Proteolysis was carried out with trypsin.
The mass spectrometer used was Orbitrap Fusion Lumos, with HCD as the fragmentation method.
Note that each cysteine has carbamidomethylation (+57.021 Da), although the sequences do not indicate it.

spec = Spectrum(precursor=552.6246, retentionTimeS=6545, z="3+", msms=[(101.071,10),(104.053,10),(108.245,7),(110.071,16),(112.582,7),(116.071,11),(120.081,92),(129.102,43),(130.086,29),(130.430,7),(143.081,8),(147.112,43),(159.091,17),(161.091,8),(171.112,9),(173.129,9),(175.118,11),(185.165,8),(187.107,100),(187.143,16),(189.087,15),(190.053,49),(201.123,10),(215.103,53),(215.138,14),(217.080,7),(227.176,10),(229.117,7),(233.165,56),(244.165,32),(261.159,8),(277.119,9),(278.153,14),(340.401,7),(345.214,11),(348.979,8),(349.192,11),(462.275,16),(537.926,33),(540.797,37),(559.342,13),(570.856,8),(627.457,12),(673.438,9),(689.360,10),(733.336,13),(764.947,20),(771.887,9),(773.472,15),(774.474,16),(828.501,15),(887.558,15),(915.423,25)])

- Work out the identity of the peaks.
  immonium F 120.081, a2 233.165, y1-H2O 129.102, y1 147.112, y10++ 540.797, y1-NH3 130.086, immonium W 159.091, immonium H 110.071, y4 462.275, y8 828.501, y2 278.153, y3 349.192, immonium M 104.053, y13++ 771.887, b2 261.159

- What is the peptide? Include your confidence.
  LFEWHDGPLVLAMK
Estimated confidence: high

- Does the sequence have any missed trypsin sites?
  No.

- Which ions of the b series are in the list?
  b2.